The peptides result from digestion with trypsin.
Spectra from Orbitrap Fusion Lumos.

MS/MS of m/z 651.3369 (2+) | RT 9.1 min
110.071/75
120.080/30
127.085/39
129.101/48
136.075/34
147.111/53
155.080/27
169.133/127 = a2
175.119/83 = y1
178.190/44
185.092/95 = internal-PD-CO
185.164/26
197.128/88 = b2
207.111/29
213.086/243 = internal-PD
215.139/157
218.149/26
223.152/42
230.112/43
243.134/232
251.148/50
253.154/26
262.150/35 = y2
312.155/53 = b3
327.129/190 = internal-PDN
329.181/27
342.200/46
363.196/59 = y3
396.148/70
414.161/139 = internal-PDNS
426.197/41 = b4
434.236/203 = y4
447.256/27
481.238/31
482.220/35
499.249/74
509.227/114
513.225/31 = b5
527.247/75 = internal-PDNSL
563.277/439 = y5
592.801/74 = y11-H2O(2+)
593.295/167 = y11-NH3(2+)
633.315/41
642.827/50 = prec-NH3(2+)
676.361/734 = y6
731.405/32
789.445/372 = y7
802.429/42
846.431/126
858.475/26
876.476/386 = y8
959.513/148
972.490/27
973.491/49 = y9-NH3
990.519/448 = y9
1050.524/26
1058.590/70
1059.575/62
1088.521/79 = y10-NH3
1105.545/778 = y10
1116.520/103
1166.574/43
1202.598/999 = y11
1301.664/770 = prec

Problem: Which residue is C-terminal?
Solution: R, arginine.

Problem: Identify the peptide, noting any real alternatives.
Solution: VPDNSLLEATSR
Estimated confidence: very strong
Runners-up: none
Another precursor seems to contribute: IEVLDNTQQLK, 2+, precursor 650.86. Ions: 147.11 y1; 243.13 b2; 342.20 b3; 731.41 y6; 846.43 y7; 959.51 y8